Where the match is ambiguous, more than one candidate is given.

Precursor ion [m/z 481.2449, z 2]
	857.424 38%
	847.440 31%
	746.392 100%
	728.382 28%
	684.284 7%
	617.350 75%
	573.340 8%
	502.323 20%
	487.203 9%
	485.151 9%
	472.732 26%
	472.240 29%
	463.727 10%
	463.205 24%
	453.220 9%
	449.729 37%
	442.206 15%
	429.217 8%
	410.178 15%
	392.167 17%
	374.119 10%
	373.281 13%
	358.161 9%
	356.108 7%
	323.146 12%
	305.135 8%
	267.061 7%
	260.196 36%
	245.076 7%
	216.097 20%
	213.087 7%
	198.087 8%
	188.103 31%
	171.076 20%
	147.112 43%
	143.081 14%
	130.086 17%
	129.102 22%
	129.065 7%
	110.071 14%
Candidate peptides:
1. NTEDEILK, secure, 99%
PTMs: none
Formula: C40H68N10O17
Precursor mass error: -1.2 ppm
Share of listed intensity explained: 66%
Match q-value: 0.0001
Protein's organism: Homo sapiens
Measured neutral mass: 960.475 Da
Order not shown by the fragments: none
Annotation: y6 (746.39), y5 (617.35), y1 (147.11), y2 (260.20), y7 (847.44), a2 (188.10), p-H2O(2+) (472.24), y6-H2O (728.38), p-NH3(2+) (472.73), y1-H2O (129.10), b2 (216.10), y4 (502.32), y1-NH3 (130.09), y3 (373.28), internal EDE (374.12), internal DEI (358.16), internal EDEI (487.20), b2-H2O (198.09), b6-H2O (684.28), internal EDE-H2O (356.11), internal ED (245.08)

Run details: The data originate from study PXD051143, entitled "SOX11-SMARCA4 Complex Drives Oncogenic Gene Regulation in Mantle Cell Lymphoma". Source species: Homo sapiens. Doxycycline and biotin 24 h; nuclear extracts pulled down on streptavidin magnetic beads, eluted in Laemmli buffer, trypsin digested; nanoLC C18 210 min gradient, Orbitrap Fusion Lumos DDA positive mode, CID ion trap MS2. Sample conditions: strain: JVM2; material: nuclear protein extract; genotype: BioID2-SOX11 fusion; treatment: doxycycline 0.1 ug/mL and biotin 50 uM; time: 24 h; extract: streptavidin pull-down of biotinylated proteins. Cleaved with trypsin. The instrument in this experiment was Orbitrap Fusion Lumos; ions were fragmented by HCD.